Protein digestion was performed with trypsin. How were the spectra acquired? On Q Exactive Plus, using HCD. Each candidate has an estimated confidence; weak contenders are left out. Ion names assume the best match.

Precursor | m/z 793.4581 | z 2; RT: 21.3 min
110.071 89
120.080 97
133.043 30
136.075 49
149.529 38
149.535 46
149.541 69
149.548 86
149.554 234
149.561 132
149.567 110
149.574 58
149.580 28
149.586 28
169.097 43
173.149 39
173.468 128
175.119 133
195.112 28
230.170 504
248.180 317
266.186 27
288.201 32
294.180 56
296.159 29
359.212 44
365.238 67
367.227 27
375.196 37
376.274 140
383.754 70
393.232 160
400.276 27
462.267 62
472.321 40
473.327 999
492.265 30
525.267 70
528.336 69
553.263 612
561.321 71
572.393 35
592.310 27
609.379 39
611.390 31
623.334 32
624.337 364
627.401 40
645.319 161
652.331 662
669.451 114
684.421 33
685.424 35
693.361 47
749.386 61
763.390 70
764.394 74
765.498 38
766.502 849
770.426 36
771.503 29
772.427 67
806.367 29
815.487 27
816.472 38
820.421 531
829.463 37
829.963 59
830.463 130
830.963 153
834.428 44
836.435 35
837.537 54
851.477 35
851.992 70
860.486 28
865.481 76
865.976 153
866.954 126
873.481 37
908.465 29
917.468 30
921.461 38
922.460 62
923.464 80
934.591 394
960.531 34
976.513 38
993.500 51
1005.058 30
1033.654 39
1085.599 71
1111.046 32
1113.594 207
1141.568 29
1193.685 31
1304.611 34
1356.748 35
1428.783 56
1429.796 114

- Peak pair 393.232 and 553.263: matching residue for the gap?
  The match is cysteine (C) with carbamidomethylation: gap 160.031, residue mass 160.031.

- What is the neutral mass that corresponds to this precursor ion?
  The expression (m/z − 1.00728) × 2 evaluates to 1584.902 Da.

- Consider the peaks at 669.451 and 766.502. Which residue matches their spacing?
  gap=97.051; residue=proline (P); residue mass=97.053

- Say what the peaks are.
  376.274 y1, 473.327 y2, 572.393 y3, 669.451 y4, 766.502 y5, 383.754 y5²⁺, 837.537 y6, 934.591 y7, 1033.654 y8, 1193.685 y9, 393.232 b1, 553.263 b2, 652.331 b3, 749.386 b4, 820.421 b5, 917.468 b6, 1113.594 b8, 365.238 a1, 525.267 a2, 624.337 a3, 1085.599 a8, 169.097 PA internal, 195.112 PP internal, 294.180 PPV internal, 462.267 PAPPV internal, 133.043 immonium C(cam), 136.075 immonium Y, 230.170 whole tag

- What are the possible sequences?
  [+229.1629]-YC[+57.0215]VPAPPVPK[+229.1629], probability 99%

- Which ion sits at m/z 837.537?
  m/z 837.537 = y6; the last 6 residues (APPVPK), charge 1+.

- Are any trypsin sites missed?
  None were missed.